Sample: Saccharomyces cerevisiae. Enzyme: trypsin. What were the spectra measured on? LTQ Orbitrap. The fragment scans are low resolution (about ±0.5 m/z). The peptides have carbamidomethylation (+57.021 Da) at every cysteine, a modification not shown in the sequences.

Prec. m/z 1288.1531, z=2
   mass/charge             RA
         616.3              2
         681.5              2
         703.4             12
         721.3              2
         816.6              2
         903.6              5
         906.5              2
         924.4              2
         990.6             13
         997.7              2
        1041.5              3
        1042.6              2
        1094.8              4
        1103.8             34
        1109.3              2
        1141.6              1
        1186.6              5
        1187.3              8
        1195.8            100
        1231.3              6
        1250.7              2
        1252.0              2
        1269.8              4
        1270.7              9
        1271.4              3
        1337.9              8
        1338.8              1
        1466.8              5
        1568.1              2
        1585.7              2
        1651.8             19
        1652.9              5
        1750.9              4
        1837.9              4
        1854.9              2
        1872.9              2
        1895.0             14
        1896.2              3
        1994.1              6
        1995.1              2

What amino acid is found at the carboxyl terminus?
That is arginine (R).

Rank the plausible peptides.
  NAPSPDVGSVGQESFLSSISNTLIR: almost certain

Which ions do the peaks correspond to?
{"y5": 616.3, "y6": 703.4, "y8": 903.6, "y9": 990.6, "y11": 1250.7, "y12": 1337.9, "y13": 1466.8, "y15": 1651.8, "y16": 1750.9, "y17": 1837.9, "y18": 1895.0, "y19": 1994.1, "y23++": 1195.8, "y24++": 1231.3, "b10": 924.4, "b16": 1585.7, "b19": 1872.9, "y21-H2O++": 1094.8, "y23-H2O++": 1186.6, "b8-NH3": 721.3, "b10-H2O": 906.5, "b19-H2O": 1854.9, "y21++ or y10": 1103.8, "y12 M+1": 1338.8, "y15 M+1": 1652.9, "y19 M+1": 1995.1}

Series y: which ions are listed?
y5, y6, y8, y9, y11, y12, y13, y15, y16, y17, y18, y19, y23 and y24.

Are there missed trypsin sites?
No missed sites.

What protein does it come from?
Nucleoporin NUP157 (NUP157, P40064), residues 1247 to 1271.

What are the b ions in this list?
b10, b16 and b19.